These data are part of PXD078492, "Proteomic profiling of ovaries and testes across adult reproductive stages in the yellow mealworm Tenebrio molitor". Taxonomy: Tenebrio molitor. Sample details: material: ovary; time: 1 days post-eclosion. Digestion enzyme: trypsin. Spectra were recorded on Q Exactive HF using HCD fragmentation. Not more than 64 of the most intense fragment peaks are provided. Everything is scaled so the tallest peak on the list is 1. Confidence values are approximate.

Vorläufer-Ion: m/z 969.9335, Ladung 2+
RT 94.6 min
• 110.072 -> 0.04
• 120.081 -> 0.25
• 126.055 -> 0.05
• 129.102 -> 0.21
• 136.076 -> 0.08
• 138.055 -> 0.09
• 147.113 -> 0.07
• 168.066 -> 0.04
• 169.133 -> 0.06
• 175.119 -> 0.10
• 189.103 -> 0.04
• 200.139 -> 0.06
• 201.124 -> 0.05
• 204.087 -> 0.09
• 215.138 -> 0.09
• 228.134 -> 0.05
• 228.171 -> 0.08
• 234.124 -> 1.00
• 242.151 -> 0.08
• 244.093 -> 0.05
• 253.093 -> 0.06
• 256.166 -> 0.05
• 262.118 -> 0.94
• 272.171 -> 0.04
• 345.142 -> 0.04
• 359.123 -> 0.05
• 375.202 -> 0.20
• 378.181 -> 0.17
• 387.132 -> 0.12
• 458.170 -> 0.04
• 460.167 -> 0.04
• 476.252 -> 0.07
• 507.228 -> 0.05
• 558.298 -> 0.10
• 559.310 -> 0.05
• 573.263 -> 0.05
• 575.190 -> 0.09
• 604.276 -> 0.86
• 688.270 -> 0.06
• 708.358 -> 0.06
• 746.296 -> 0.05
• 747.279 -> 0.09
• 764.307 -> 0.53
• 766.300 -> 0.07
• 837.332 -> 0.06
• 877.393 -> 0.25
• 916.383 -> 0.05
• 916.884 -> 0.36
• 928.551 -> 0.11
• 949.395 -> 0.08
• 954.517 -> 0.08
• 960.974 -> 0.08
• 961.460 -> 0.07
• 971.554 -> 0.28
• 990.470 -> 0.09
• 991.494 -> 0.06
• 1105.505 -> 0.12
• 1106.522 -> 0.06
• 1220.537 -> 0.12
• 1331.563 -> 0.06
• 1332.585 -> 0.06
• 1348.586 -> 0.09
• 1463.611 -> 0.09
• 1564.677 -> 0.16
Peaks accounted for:
| m/z | ion |
|---|---|
| 147.11 | y1 |
| 378.18 | y3 |
| 507.23 | y4 |
| 604.28 | y5 |
| 764.31 | y6 |
| 877.39 | y7 |
| 990.47 | y8 |
| 1105.51 | y9 |
| 1220.54 | y10 |
| 1348.59 | y11 |
| 1463.61 | y12 |
| 1564.68 | y13 |
| 262.12 | b2 |
| 375.20 | b3 |
| 476.25 | b4 |
| 949.40 | b8 |
| 129.10 | y1-H2O |
| 200.14 | y2-H2O |
| 201.12 | y2-NH3 |
| 746.30 | y6-H2O |
| 747.28 | y6-NH3 |
| 1331.56 | y11-NH3 |
| 573.26 | b5-H2O |
| 234.12 | a2 |
| 215.14 | int IT |
| 244.09 | int DQ |
| 345.14 | int TDQ |
| 359.12 | int DQD |
| 387.13 | int C[Carbamidomethyl]PE |
| 458.17 | int PEC[Carbamidomethyl]A |
| 460.17 | int TDQD |
| 120.08 | Imm-F |
Plausible peptides: {"[Carbamidomethyl]-GFITDQDDIIC[Carbamidomethyl]PEC[Carbamidomethyl]AK": "70%"}
Neutral mass: 1937.852 Da